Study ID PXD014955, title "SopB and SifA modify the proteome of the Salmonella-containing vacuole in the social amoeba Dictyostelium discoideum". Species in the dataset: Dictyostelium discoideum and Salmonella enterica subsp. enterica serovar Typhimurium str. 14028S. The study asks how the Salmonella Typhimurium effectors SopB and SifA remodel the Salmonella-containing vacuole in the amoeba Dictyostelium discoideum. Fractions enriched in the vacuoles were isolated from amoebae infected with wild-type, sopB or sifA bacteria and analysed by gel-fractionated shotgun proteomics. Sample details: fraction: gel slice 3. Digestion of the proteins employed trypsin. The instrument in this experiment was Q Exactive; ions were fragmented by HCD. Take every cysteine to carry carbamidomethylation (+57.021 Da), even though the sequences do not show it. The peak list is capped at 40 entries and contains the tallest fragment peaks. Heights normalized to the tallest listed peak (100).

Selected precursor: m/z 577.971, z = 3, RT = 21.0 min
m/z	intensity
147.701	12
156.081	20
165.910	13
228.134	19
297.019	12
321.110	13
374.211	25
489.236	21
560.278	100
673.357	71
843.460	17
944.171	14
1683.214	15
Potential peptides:
  LNLFDTANGLIADAQR	0.90
Chemical formula: C75H122N22O25 | Intensity explained: 72% | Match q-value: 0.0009 | Protein match: Major vault protein beta (mvpB, P54659) | Protein positions: 825-840 | Protein's organism: Dictyostelium discoideum | Neutral mass: 1730.891 Da | Cleavage: one end was not made by the enzyme
Annotated peaks:
  560.278 y5
  673.357 y6
  374.211 y3
  489.236 y4
  228.134 b2
  843.460 y8